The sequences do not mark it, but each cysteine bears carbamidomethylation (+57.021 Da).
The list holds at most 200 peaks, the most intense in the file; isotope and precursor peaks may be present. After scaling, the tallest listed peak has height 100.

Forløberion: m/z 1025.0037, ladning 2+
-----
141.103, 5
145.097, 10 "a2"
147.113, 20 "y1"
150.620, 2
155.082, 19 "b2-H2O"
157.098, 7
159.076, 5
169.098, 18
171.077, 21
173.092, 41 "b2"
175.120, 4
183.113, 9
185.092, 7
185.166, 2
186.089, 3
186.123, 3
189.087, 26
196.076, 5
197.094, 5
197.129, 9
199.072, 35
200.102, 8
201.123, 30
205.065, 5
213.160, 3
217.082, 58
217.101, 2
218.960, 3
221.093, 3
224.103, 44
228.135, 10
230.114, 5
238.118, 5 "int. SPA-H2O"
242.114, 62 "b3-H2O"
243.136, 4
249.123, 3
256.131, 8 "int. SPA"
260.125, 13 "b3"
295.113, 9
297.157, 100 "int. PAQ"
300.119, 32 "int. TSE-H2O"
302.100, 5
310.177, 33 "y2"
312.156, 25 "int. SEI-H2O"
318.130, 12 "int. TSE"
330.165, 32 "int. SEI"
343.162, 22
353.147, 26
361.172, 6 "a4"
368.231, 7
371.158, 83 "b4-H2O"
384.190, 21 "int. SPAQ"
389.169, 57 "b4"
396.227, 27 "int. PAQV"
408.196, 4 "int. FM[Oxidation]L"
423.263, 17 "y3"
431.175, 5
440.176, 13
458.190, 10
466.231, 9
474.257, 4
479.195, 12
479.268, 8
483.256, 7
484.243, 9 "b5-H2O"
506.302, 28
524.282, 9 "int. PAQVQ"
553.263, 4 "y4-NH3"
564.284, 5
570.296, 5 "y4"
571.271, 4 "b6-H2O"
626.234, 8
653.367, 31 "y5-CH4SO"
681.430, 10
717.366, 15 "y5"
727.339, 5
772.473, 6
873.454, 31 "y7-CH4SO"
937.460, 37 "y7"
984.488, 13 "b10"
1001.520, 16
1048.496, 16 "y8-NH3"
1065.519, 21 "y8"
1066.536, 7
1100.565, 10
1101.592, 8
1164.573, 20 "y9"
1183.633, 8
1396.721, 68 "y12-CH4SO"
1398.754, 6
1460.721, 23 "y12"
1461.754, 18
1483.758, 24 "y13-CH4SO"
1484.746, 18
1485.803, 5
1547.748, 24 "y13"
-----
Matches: {"ATSEISPAQVQGYFM[Oxidation]LYK": "99%"}
Calculated monoisotopic mass: 2047.9925 Da
Intensity explained: 61%
Backbone bonds with an ion: 13 of 17
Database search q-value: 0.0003
Source protein: Mitochondrial chaperone BCS1 (Bcs1l, Q9CZP5)
Location: 387-404
Protein's organism: Mus musculus
Observed mass: 2047.993 Da
Order not shown by the fragments: A1-T2, P7-Q9, G12-Y13

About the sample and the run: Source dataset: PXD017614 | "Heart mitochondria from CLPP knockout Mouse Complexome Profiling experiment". Biological source: Mus musculus. Experimental condition: material: heart mitochondria; extract: digitonin, BN-PAGE gel slices. For digestion, trypsin was used. Instrument for these spectra: Q Exactive. These are deconvoluted peaks, so an ion of higher charge, the precursor included, can appear at its 1+ m/z.